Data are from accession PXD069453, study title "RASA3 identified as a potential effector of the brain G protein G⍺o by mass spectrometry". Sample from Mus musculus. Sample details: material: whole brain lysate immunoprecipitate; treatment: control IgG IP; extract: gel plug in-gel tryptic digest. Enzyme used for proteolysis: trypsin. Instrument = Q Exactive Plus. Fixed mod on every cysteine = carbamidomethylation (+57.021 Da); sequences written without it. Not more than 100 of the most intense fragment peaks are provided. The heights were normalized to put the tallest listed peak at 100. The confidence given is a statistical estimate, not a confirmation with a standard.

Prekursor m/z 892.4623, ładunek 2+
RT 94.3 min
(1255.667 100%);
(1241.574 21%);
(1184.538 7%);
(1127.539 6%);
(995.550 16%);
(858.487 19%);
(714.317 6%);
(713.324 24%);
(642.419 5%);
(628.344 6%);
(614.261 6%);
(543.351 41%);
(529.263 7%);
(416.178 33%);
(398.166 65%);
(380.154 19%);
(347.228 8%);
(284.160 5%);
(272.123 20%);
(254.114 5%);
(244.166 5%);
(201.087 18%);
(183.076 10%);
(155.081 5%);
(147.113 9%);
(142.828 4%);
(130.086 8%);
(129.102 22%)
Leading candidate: (ac)-SAASGIPYHSEVPVSLK
How sure: very likely
Mods: acetylation on the N-terminus
Calculated mass: 1782.9152 Da
Mass error: -2.9 ppm
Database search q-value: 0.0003
Protein's organism: Mus musculus
Measured neutral mass: 1782.910 Da
Stretches of unproven order: S1-A2, S4-G5, P7-Y8, S10-E11, P13-V14, S15-L16
Marked peaks:
ion	m/z
y1-H2O	129.102
y1-NH3	130.086
y1	147.113
b2-H2O	183.076
b2	201.087
b3-H2O	254.114
b3	272.123
internal PVS	284.160
y3	347.228
b5-H2O	398.166
b5	416.178
b6	529.263
y5	543.351
y11++	628.344
y6	642.419
internal PYHSEV	713.324
y8	858.487
y9	995.550
b12	1241.574
y11	1255.667